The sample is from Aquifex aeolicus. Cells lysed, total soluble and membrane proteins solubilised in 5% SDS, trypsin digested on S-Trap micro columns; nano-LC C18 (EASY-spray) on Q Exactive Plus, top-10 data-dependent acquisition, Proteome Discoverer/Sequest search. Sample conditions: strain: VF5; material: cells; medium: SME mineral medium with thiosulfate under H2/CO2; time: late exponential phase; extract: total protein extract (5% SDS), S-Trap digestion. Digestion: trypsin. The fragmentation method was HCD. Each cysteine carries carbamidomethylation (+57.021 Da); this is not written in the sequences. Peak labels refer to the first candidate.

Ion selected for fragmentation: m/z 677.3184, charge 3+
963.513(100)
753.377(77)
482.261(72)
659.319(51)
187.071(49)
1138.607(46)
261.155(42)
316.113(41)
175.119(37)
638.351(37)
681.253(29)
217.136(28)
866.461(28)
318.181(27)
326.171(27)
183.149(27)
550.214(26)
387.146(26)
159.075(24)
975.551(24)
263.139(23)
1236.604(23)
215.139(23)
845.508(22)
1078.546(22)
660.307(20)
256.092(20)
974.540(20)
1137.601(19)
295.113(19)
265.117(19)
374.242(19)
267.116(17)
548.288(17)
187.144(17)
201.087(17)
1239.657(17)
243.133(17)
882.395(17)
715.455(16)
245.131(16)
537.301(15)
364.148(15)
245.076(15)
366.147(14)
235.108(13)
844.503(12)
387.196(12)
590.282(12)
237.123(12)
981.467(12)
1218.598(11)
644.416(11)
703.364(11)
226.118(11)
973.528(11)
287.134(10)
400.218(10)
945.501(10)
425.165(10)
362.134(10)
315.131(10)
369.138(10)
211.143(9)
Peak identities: 261.16 y2 | 374.24 y3 | 537.30 y4 | 638.35 y5 | 753.38 y6 | 866.46 y7 | 963.51 y8 | 482.26 y8^2 | 1078.55 y9 | 1236.60 y11 | 187.07 b2 | 316.11 b3 | 387.15 b4 | 550.21 b5 | 681.25 b6 | 945.50 y8-H2O | 1218.60 y11-H2O | 369.14 b4-H2O | 159.08 a2 | 183.15 PL-CO internal | 201.09 EA internal | 211.14 PL internal | 217.14 MI-CO internal | 235.11 AY internal | 237.12 TY-CO internal | 245.08 DE internal | 245.13 MI internal | 265.12 TY internal | 267.12 YM-CO internal | 295.11 YM internal | 326.17 DPL internal | 364.15 EAY internal | 366.15 AYM internal | 590.28 PLDTY internal | 703.36 PLDTYL internal
Proposed peptide: ADEAYMIGTDPLDTYLNK (prob. 99%)
Mods: none; Theoretical neutral mass: 2028.9350 Da; Precursor mass error: -0.8 ppm; Share of listed intensity explained: 63%; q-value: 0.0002; Protein: Pyruvate carboxylase n-terminal domain (pycB, O67483); Position in protein: 45-62; Measured neutral mass: 2028.933 Da; Stretches of unproven order: A1-D2, G8-T9, N17-K18